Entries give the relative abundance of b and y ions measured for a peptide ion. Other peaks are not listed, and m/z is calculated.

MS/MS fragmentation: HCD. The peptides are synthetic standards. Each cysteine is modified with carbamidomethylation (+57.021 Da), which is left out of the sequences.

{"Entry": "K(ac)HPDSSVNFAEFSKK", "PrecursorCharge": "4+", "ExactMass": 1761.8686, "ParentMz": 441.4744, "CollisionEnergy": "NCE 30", "moz": [147.113,255.158,260.629,275.208,304.145,308.172,347.661,355.198,362.240,386.205,397.196,428.732,454.217,485.753,509.308,520.251,535.287,607.283,622.320,638.351,694.315,709.388,728.359,793.384,856.456,907.427,970.499], "I": [390,40,120,110,40,1000,30,160,430,60,40,240,90,320,500,160,140,170,110,700,630,840,30,220,190,290,90], "annotation": ["y1","y4++","b4++","y2","b5++","b2","b6++","y6++","y3","y10+++","b7++","y7++","b8++","y8++","y4","b4","y9++","b5","y11++","y5","b6","y6","y13++","b7","y7","b8","y8"]}

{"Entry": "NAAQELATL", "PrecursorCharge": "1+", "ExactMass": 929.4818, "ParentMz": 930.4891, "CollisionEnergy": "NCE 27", "moz": [186.087,233.150,257.124,304.187,385.183,417.271,514.226,546.313,627.310,674.372,698.347,745.409,799.394], "I": [210,40,230,20,300,20,1000,70,940,120,790,50,440], "annotation": ["b2","y2","b3","y3","b4","y4","b5","y5","b6","y6","b7","y7","b8"]}

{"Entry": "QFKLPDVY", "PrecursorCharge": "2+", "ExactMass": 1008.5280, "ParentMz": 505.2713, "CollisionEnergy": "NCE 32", "moz": [182.081,276.134,281.150,365.200,404.229,414.734,441.242,493.229,517.313,729.393,734.408,828.461,881.477], "I": [1000,40,140,30,30,20,20,120,130,150,50,50,30], "annotation": ["y1","b2","y2","b6++","b3","b7++","y7++","y4","b4","b6","y6","b7","y7"]}

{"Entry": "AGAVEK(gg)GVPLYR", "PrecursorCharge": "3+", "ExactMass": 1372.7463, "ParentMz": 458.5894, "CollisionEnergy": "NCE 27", "moz": [129.066,175.119,200.103,274.663,299.171,338.182,428.214,451.266,473.777,538.298,548.319,587.833,647.388,670.352,704.409,727.373,826.442], "I": [40,30,80,500,50,80,30,120,20,10,1000,10,10,30,50,100,50], "annotation": ["b2","y1","b3","y4++","b4","y2","b5","y3","y7++","y8++","y4","y9++","y5","b6","y6","b7","b8"]}

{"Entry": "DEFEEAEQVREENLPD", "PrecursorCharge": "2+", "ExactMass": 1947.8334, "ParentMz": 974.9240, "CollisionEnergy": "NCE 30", "moz": [231.098,245.077,344.182,392.145,521.188,650.230,850.310,859.879,872.411,971.479,1099.538,1228.580,1233.538,1299.618,1428.660,1491.623,1605.666,1718.750], "I": [1000,170,70,80,50,50,30,30,140,40,80,50,50,100,40,40,80,110], "annotation": ["y2","b2","y3","b3","b4","b5","b7","b14++","y7","y8","y9","y10","b10","y11","y12","b12","b13","b14"]}

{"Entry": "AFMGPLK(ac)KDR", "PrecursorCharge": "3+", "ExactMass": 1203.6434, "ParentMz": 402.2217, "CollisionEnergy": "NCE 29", "moz": [175.119,219.113,290.146,294.677,351.219,399.745,418.241,428.256,493.776,567.310,588.346,701.430,798.483,855.505], "I": [150,140,70,20,30,670,160,1000,690,70,290,190,140,260], "annotation": ["y1","b2","y2","y4++","y5++","y6++","y3","y7++","y8++","y9++","y4","y5","y6","y7"]}

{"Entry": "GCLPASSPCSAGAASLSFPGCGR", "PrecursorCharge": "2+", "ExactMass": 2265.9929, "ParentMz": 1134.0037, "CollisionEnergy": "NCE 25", "moz": [175.119,218.059,232.140,331.143,449.193,499.233,546.245,586.265,673.297,693.314,780.346,797.859,968.936,980.462,1017.413,1025.478,1051.499,1088.450,1179.557,1216.509,1250.595,1287.546,1337.627,1487.662,1594.710,1681.742,1721.762,1768.774,1936.864], "I": [20,70,20,40,20,20,560,70,160,120,140,80,1000,150,30,190,130,70,170,30,20,30,30,30,360,140,130,100,90], "annotation": ["y1","b2","y2","b3","y4","b5","y5","b6","b7","y6","y7","y16++","y20++","y9","b10","y21++","y10","b11","y12","b13","y13","b14","y14","b16","y16","y17","b18","y18","y20"]}

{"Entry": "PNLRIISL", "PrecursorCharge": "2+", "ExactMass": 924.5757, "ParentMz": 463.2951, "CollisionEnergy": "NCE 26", "moz": [132.102,212.103,219.134,297.690,354.232,594.372,707.456,714.487,794.488,828.530], "I": [780,350,970,210,450,250,800,570,780,1000], "annotation": ["y1","b2","y2","b5++","b6++","b5","b6","y6","b7","y7"]}